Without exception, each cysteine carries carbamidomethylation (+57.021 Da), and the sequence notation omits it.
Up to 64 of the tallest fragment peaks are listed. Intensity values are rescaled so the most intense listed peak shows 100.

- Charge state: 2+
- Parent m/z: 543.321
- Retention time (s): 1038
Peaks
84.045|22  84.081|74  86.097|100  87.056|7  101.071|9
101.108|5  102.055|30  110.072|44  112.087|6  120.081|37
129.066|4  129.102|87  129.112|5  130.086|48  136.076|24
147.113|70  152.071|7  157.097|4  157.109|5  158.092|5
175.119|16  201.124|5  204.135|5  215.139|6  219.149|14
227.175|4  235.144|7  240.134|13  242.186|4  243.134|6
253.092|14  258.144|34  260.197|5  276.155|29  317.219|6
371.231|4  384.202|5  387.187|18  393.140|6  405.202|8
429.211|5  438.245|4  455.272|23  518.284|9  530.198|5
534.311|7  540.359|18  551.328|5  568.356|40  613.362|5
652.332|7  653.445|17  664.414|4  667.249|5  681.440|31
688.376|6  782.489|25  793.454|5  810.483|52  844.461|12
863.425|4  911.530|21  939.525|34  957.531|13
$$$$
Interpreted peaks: 147.113 is y1 +K; 276.155 is y2 +E; 405.202 is y3 +E; 518.284 is y4 +L; 455.272 is b4; 568.356 is b5 +I; 681.440 is b6 +L; 810.483 is b7 +E; 939.525 is b8 +E; 129.102 is y1-H2O; 130.086 is y1-NH3; 258.144 is y2-H2O; 387.187 is y3-H2O; 438.245 is b4-NH3; 551.328 is b5-NH3; 664.414 is b6-NH3; 793.454 is b7-NH3; 129.112 is a1; 540.359 is a5; 653.445 is a6; 782.489 is a7; 911.530 is a8; 534.311 is precursor-H2O^2; 215.139 is int(LE-CO); 227.175 is int(IL); 243.134 is int(LE); 84.045 is Imm-E-H2O; 84.081 is Imm-K-NH3; 86.097 is Imm-L/I; 101.071 is Imm-Q; 101.108 is Imm-K; 102.055 is Imm-E; 112.087 is Imm-R-NH3
Hits: {"RVAQILEEK": "99%"}
Mods: none
Molecular formula: C47H84N14O15
Calculated mass: 1084.6241 Da
Explained intensity: 74%
Cleavages seen: 5 of 8
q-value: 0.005
Protein: DAK1 domain protein (HMP0721_0976, E6MG43)
Organism: Pseudoramibacter alactolyticus
Measured neutral mass: 1084.627 Da
Residues whose order the peaks leave open: R1-Q4

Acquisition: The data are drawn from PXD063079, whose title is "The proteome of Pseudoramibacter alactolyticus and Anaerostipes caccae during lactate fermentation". The study covers Anaerostipes caccae and Pseudoramibacter alactolyticus. Recorded for this sample: material: cells; time: mid-exponential phase. enzyme=trypsin. MS2 spectra: HCD, acquired on Q Exactive.